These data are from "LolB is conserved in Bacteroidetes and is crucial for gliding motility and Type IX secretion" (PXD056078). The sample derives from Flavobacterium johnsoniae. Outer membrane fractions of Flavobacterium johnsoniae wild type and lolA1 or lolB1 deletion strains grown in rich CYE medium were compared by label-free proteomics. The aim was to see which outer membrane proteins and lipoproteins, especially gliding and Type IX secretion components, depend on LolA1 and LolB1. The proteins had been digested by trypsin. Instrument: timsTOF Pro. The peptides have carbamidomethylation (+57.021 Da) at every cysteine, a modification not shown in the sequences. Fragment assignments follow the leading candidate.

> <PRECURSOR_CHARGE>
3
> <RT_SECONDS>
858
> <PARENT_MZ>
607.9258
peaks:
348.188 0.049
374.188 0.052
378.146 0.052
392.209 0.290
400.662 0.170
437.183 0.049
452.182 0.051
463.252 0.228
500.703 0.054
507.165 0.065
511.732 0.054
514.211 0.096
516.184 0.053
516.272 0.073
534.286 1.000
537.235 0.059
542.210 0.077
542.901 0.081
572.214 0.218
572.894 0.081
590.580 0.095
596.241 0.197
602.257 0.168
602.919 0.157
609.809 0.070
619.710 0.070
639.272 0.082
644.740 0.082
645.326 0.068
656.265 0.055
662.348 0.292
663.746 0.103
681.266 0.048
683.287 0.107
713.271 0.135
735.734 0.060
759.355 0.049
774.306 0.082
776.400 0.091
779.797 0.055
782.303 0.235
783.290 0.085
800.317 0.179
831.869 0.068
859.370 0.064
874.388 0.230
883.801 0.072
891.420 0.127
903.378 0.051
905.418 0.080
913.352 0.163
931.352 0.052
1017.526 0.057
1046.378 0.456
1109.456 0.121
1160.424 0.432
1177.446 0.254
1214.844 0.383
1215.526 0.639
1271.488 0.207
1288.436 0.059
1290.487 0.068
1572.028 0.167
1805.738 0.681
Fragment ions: {"y4": 392.209, "b7++": 400.662, "y5": 463.252, "y10++": 511.732, "y6-H2O": 516.272, "y6": 534.286, "b4": 542.210, "b10-NH3++": 572.214, "p-NH3+++": 602.257, "b11++": 644.740, "y7-NH3": 645.326, "b5": 656.265, "y7": 662.348, "b6": 713.271, "y8-NH3": 759.355, "y8": 776.400, "b7-H2O": 782.303, "b7-NH3": 783.290, "b7": 800.317, "y9-NH3": 874.388, "y9": 891.420, "b8-H2O": 913.352, "b8": 931.352, "b9": 1046.378, "b10": 1160.424}
Candidates, best first:
1) CPFHNGSMDNQAASGTK, 0.99
Calculated mass: 1820.7570 Da
Precursor error: -0.8 ppm
Explained intensity: 51%
Bond coverage: 10 of 16
Protein: Catalase-peroxidase (katG, A5FD11)
Neutral mass: 1820.756 Da
Order not fixed by the main ion series: C1-H4, S14-K17